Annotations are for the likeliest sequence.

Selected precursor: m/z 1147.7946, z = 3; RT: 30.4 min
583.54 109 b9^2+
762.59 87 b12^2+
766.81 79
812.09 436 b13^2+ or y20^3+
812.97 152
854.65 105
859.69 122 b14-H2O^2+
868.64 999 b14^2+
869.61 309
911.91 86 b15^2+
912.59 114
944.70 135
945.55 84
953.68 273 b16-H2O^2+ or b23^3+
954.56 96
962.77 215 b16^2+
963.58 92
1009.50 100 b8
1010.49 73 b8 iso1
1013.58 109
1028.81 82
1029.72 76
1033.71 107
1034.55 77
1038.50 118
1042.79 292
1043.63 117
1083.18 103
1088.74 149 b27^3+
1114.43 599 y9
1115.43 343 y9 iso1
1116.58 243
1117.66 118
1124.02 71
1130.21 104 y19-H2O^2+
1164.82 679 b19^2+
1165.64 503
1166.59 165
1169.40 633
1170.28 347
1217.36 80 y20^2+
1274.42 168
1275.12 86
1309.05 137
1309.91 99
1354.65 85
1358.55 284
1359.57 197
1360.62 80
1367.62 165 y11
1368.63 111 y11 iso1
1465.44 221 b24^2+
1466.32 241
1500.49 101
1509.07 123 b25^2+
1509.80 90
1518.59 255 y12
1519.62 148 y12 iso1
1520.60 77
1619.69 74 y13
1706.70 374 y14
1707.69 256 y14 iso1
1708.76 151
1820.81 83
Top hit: VSC[+57.0215]HTTC[+57.0215]YRPTC[+57.0215]VISTC[+47.9847]PRPLC[+57.0215]C[+57.0215]ASSC[+57.0215]C[+57.0215]
Estimated confidence: about even, 40%
Neutral mass: 3440.362 Da

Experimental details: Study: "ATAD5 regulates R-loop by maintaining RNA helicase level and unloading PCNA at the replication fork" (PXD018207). Species: Homo sapiens. Conditions of this sample: strain: HEK293T; material: nuclear extract; extract: Strep-Tactin pull-down. Enzyme: trypsin. MS2 spectra: CID, acquired on Orbitrap Fusion Lumos. Fragments were measured at unit resolution, so match them within 0.5 m/z.